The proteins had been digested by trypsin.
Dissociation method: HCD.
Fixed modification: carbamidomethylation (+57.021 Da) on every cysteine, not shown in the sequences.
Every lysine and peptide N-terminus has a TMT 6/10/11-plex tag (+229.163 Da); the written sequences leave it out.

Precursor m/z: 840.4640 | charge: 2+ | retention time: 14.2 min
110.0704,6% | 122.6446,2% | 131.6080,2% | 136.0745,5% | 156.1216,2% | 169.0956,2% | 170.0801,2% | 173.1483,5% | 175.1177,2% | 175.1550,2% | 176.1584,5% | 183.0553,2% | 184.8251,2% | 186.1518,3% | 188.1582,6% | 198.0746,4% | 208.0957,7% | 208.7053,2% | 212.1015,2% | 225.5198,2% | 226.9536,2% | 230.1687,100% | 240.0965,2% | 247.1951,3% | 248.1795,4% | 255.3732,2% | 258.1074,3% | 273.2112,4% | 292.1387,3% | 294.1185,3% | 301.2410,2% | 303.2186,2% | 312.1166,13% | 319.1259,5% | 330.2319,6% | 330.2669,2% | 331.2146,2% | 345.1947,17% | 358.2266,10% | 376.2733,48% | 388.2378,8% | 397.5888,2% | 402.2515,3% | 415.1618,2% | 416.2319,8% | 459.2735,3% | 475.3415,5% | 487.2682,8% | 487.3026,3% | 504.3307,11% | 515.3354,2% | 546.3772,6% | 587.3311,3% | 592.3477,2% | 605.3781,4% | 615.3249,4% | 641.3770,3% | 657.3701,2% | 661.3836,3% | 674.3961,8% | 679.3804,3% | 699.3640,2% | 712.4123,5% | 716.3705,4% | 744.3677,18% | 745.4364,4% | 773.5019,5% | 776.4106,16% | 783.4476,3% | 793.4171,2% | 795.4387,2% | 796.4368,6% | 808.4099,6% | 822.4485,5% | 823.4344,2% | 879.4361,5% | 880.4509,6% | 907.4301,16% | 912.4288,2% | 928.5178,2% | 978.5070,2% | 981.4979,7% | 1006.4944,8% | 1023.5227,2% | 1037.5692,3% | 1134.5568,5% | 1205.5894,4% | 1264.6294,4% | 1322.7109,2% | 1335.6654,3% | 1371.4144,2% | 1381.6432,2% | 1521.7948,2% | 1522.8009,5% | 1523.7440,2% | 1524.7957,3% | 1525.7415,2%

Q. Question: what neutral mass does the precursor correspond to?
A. Multiplying (m/z − 1.00728) by 2 gives a neutral mass of 1678.913 Da.

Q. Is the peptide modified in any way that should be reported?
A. Nope.

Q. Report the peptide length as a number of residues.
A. Residue count: 10.

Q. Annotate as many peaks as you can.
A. 376.2733 -> y1; 475.3415 -> y2; 546.3772 -> y3; 773.5019 -> y5; 1322.7109 -> y9; 358.2266 -> b1; 487.2682 -> b2; 615.3249 -> b3; 744.3677 -> b4; 907.4301 -> b5; 1006.4944 -> b6; 1134.5568 -> b7; 1205.5894 -> b8; 330.2319 -> a1; 459.2735 -> a2; 587.3311 -> a3; 716.3705 -> a4; 879.4361 -> a5; 978.5070 -> a6; 136.0745 -> Imm-Y; 230.1687 -> tag ion

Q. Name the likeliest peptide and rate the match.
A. QEQEYVQAVK
Confidence in the match: confident, 99%
Alternatives: none